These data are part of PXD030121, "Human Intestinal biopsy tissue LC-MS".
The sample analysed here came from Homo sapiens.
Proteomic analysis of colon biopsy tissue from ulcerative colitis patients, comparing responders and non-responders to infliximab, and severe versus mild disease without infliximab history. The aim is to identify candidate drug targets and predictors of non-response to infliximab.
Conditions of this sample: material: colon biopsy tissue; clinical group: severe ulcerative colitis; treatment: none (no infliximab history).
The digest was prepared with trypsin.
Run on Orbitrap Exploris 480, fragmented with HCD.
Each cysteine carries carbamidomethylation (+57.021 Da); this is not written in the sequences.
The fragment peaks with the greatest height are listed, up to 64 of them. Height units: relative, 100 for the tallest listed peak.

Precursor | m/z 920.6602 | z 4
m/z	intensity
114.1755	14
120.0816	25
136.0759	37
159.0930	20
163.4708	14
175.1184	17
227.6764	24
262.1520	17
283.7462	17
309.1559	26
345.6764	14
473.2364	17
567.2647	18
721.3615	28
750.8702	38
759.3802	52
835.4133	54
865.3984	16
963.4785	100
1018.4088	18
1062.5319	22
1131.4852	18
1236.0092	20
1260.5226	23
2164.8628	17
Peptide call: GGYYYYHNLETQEGGWDEPPNFVQNSMQLSR
Confidence in the match: fairly high, 90%
Theoretical neutral mass: 3678.6110 Da
Error: +0.2 ppm
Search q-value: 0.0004
Source protein: Ras GTPase-activating-like protein IQGAP1 (IQGAP1, P46940)
Neutral mass: 3678.612 Da
Order not shown by the fragments: G1-N8, T11-E18, P19-N21, S26-L29
Assignments: 175.1184 -> y1; 262.1520 -> y2; 721.3615 -> y6; 835.4133 -> y7; 963.4785 -> y8; 1062.5319 -> y9; 759.3802 -> y13^2; 1018.4088 -> b8; 1131.4852 -> b9; 1260.5226 -> b10; 1236.0092 -> b21^2; 309.1559 -> y5-17^2; 473.2364 -> y8-18^2; 750.8702 -> y13-17^2; 120.0816 -> imm F; 136.0759 -> imm Y; 159.0930 -> imm W